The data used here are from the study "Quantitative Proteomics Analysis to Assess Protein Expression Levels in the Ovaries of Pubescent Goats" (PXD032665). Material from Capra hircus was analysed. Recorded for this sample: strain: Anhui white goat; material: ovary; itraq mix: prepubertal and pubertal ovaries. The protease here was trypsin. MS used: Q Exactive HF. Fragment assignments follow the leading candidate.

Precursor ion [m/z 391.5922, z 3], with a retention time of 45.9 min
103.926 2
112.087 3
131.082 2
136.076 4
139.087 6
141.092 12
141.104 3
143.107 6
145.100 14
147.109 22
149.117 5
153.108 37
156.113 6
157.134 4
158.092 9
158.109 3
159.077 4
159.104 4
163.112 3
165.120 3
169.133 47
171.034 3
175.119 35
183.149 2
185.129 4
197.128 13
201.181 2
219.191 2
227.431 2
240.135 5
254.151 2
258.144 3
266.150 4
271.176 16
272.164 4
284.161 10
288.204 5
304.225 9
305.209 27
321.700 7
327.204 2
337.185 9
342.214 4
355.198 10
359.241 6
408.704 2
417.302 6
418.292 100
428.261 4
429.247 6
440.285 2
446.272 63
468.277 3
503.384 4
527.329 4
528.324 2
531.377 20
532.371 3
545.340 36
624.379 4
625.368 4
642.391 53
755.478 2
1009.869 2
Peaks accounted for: imm. R-NH3 112.087, SA-CO internal 131.082, AI-CO internal 157.134, y1-NH3 158.092, SA internal 159.077, PV-CO internal 169.133, y1 175.119, AI internal 185.129, PV internal 197.128, VSA-H2O internal 240.135, VSA internal 258.144, PVS-H2O internal 266.150, y2-NH3 271.176, PVS internal 284.161, y2 288.204, y6++ 321.700, y3-NH3 342.214, PVSA internal 355.198, y3 359.241, b1 418.292, y4-H2O 428.261, y4-NH3 429.247, y4 446.272, a2 503.384, y5-H2O 527.329, b2 531.377, y5 545.340, y6-H2O 624.379, y6-NH3 625.368, y6 642.391, y7 755.478
First choice: (+304.21)-ILPVSAIR, probable
Bond coverage: 7 of 7 | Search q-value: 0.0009